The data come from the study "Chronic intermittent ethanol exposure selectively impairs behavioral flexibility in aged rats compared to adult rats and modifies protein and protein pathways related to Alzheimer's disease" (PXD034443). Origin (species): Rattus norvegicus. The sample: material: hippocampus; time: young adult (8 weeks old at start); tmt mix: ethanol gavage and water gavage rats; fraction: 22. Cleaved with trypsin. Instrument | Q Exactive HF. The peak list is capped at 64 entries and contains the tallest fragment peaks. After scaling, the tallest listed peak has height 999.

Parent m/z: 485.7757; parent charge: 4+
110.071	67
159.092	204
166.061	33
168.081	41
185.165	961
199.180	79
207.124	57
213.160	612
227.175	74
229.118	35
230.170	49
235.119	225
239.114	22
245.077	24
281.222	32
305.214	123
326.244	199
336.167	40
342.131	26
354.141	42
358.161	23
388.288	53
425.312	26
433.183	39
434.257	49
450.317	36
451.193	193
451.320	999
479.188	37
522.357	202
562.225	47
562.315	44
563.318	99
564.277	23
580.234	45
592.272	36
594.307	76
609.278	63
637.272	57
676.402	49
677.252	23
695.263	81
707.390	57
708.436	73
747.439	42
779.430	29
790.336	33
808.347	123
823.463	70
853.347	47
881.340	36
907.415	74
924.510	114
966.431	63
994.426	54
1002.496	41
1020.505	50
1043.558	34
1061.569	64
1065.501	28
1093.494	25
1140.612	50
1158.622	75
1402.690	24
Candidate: VLLVIDEPHTDWAK[TMTpro]
Confidence: secure
Alternatives: none found
Chemical formula: C84[13C]7H143N19[15N]2O25 | Explained intensity: 75% | Cleavages seen: 11 of 13 | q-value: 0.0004 | Precursor neutral mass: 1939.074 Da | Order not shown by the fragments: V1-L2, D6-E7
Fragment assignments: [(110.071, "H immonium"), (159.092, "W immonium"), (185.165, "a2"), (199.180, "internal-LL-CO"), (207.124, "internal-PH-CO"), (213.160, "b2"), (227.175, "internal-LL"), (229.118, "internal-ID"), (235.119, "internal-PH"), (239.114, "internal-HT"), (245.077, "internal-DE"), (305.214, "cleaved tag"), (326.244, "b3"), (336.167, "internal-PHT"), (342.131, "internal-DEP"), (354.141, "internal-HTD"), (358.161, "internal-IDE"), (425.312, "b4"), (451.193, "internal-PHTD"), (451.320, "y1"), (479.188, "internal-DEPH"), (522.357, "y2"), (637.272, "internal-PHTDW"), (708.436, "y3"), (823.463, "y4"), (924.510, "y5"), (1043.558, "y6-H2O"), (1061.569, "y6"), (1140.612, "y7-H2O"), (1158.622, "y7"), (1402.690, "y9")]